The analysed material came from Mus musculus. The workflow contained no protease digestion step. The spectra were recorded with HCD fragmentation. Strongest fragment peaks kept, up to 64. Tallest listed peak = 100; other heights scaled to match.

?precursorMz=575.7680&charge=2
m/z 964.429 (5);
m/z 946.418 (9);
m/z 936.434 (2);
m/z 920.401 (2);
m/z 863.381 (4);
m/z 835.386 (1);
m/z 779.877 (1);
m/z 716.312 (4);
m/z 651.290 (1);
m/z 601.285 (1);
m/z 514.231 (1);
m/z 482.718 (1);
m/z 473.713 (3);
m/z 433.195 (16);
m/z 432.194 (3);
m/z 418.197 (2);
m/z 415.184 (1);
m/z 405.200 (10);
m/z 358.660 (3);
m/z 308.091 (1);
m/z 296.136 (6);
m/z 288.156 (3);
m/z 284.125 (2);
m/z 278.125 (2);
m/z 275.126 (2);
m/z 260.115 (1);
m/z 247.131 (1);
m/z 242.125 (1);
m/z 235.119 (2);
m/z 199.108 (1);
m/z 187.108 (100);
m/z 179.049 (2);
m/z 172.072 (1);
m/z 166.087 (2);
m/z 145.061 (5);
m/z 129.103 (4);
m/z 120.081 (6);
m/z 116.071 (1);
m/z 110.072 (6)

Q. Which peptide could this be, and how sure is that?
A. ASHHPADFTPA (almost certain, 99%)

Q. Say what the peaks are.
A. 187.108 (y2), 288.156 (y3), 296.136 (b3), 433.195 (b4), 601.285 (b6), 716.312 (b7), 358.660 (b7 2+), 863.381 (b8), 432.194 (b8 2+), 964.429 (b9), 482.718 (b9 2+), 278.125 (b3-H2O), 415.184 (b4-H2O), 946.418 (b9-H2O), 473.713 (b9-H2O 2+), 405.200 (a4), 835.386 (a8), 936.434 (a9), 199.108 (TP internal), 235.119 (HP internal), 247.131 (HH-CO internal), 275.126 (HH internal), 284.125 (PAD internal), 110.072 (immonium H), 120.081 (immonium F)

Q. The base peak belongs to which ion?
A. That peak, m/z 187.108, is y2: the last 2 residues (PA), charge 1+.